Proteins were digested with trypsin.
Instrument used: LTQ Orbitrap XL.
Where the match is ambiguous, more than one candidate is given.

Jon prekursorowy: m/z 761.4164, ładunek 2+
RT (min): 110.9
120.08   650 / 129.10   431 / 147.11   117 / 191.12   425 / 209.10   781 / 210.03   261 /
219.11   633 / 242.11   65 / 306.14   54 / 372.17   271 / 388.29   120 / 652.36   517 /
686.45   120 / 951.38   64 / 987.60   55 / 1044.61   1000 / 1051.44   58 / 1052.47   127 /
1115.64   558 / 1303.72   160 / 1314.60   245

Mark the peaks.
y1 +K 147.11
y3 +LK 388.29
y6 +AQV 686.45
y9 +SDV 987.60
y10 +G 1044.61
y11 +A 1115.64
y13 +ST 1303.72
y13++ 652.36
b2 +FA 219.11
b3 +S 306.14
y1-H2O 129.10
a2 191.12
immonium F 120.08

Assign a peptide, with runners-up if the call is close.
FASTAGSDVAQVLKK (near certain, 99%)

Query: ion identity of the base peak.
m/z 1044.61 is identified as y10, representing the last 10 residues (GSDVAQVLKK), charge 1+.